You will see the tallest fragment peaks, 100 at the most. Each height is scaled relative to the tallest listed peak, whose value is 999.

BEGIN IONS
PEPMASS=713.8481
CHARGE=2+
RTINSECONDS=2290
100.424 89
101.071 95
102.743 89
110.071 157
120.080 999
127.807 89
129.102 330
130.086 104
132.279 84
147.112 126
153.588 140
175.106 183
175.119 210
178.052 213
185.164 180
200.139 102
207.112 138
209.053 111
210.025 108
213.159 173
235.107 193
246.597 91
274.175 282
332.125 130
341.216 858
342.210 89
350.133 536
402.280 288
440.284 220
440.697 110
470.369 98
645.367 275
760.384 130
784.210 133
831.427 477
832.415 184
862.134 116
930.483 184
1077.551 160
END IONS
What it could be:
  FSDFVADQDVRK | almost certain
Modifications: none | Chemical formula: C63H95N17O21 | Monoisotopic mass: 1425.6888 Da | Explained intensity: 50% | Bond coverage: 8 of 11 | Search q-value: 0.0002 | Protein: Putative CRISPR-associated protein Cas8a1/Csx13 (NITMOv2_1505, A0A0K2GAE4) | Position in protein: 342-353 | Species: Nitrospira moscoviensis | Order taken from the database: F1-S2, Q8-D9, V10-R11
What each peak is:
m/z 101.071: immonium Q
m/z 120.080: immonium F
m/z 129.102: y1-H2O
m/z 130.086: y1-NH3
m/z 147.112: y1
m/z 207.112: a2
m/z 235.107: b2
m/z 332.125: b3-H2O
m/z 350.133: b3
m/z 402.280: y3
m/z 645.367: y5
m/z 760.384: y6
m/z 831.427: y7
m/z 930.483: y8
m/z 1077.551: y9

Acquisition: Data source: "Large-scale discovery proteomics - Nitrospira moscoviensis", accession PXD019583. This one is from Nitrospira moscoviensis. Sample conditions: run type: fraction series; strain: M-1; genome: NZ_CP011801.1; material: cells; medium: NOB mineral salts medium with nitrite; setting: membrane bioreactor, steady state; extract: soluble protein fraction, high pH reversed-phase fractionated; fraction: high pH fraction 3. Digest: trypsin. The mass spectrometer used for acquisition was Q Exactive.